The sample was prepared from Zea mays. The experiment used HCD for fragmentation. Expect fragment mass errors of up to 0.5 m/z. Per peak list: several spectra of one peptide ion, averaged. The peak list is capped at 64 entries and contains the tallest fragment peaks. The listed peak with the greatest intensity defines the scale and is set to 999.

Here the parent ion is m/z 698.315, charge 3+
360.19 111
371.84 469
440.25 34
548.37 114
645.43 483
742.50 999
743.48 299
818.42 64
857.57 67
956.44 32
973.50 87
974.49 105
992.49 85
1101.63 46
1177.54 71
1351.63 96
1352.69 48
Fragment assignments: 742.50 y7, 645.43 y6, 371.84 y7++, 743.48 y7 isotope, 548.37 y5, 974.49 b10-H2O, 1351.63 b13, 992.49 b10, 857.57 y8, 818.42 b8, 1352.69 b13 isotope, 1101.63 y10
Possible peptides:
  SSGFSSQHSSPFDPPSQTGR, 0.90
Formula: C88H129N27O33
Theoretical neutral mass: 2091.9246 Da
Cleavages seen: 6 of 19